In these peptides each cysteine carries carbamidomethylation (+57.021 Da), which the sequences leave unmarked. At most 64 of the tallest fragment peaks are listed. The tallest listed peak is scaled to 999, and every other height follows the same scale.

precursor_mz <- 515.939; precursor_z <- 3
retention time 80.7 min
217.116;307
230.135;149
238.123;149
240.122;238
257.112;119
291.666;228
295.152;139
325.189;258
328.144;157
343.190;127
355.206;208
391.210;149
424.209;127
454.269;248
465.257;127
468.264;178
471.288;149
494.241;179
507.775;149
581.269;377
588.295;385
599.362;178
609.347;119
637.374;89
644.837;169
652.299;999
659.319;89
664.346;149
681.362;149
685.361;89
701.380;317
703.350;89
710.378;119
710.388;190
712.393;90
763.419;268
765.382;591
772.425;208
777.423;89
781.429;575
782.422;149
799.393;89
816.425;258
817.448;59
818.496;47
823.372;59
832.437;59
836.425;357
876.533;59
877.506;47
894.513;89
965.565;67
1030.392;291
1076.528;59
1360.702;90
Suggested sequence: VSAPVQQALASAEM[+15.9949]K (prob. 90%)
Modified residues: oxidation on M14
Monoisotopic mass: 1544.7868 Da
Intensity explained: 46%
Bonds covered: 8 of 14
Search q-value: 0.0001
Precursor neutral mass: 1544.795 Da
Stretches of unproven order: V1-A3, A12-K15
Fragment annotation:
494.241 → y4
581.269 → y5 +S
652.299 → y6 +A
765.382 → y7 +L
836.425 → y8 +A
644.837 → y12^2
355.206 → b4
454.269 → b5 +V
710.378 → b7 +QQ
781.429 → b8 +A
894.513 → b9 +L
965.565 → b10 +A
772.425 → y8-CH4SO
763.419 → b8-H2O
325.189 → internal PVQ
637.374 → internal PVQQAL

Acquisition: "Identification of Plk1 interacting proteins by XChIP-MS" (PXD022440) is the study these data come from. The sample derives from Xenopus laevis. Peptides were produced with trypsin as the protease. Tandem mass spectra were obtained on TripleTOF 4600.